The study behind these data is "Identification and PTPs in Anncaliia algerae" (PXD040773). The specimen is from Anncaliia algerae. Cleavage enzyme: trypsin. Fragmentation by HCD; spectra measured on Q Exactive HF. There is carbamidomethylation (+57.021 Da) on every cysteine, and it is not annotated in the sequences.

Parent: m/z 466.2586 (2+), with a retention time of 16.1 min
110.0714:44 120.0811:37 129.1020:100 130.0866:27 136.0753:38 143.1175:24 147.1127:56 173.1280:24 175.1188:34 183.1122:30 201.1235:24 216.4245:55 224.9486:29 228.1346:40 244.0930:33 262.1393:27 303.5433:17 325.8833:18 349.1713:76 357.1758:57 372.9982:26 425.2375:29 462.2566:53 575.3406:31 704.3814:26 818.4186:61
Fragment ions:
y1-H2O 129.1020
y1-NH3 130.0866
y1 147.1127
internal IS-CO 173.1280
internal IS-H2O 183.1122
internal IS 201.1235
b2 228.1346
internal NE 244.0930
y2 262.1393
y3 349.1713
b3 357.1758
y4 462.2566
y5 575.3406
y6 704.3814
y7 818.4186
Call: INELISDK (confidence 99%)
Chemical formula: C40H70N10O15; Calculated mass: 930.5022 Da; Intensity explained: 66%; Backbone bonds with an ion: 7 of 7; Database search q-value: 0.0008; Species: Anncaliia algerae; Measured neutral mass: 930.503 Da